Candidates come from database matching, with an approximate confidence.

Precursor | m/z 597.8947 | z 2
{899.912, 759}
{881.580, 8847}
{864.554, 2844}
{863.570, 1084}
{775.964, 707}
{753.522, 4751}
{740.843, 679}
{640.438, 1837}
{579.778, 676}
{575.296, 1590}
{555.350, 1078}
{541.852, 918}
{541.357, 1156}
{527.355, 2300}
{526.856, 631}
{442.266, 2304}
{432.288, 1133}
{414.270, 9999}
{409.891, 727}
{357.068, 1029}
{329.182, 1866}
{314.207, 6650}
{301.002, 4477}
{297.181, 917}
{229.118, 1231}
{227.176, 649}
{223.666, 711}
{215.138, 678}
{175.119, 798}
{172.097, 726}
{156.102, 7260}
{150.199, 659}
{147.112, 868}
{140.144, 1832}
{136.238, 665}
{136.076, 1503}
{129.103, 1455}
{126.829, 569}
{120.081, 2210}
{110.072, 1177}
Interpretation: IK(+72.02)QLILPGIK
Confidence in the match: 90%
Modifications: lactylation on K2 | Chemical formula: C57H103N13O14 | Theoretical neutral mass: 1193.7747 Da | Precursor error: +0.1 ppm | Intensity explained: 58% | Cleavages seen: 7 of 9 | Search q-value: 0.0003 | Observed mass: 1193.775 Da | Order taken from the database: P7-I9
Marked peaks: y1 = 147.112 | y4 = 414.270 | y5 = 527.355 | y6 = 640.438 | y7 = 753.522 | y8 = 881.580 | y9^2 = 541.357 | b2 = 314.207 | b3 = 442.266 | b4 = 555.350 | y1-H2O = 129.103 | y8-NH3 = 864.554 | b2-NH3 = 297.181 | int LI = 227.176 | int K(+72.02)Q = 329.182

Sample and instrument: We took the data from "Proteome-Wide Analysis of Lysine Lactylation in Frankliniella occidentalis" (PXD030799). The biological material was derived from Frankliniella sp. BIOUG14947-G11. Sample conditions: material: whole insect; extract: anti-lactyllysine immunoaffinity enrichment. The proteins underwent trypsin digestion. MS2 spectra: HCD, acquired on Q Exactive HF.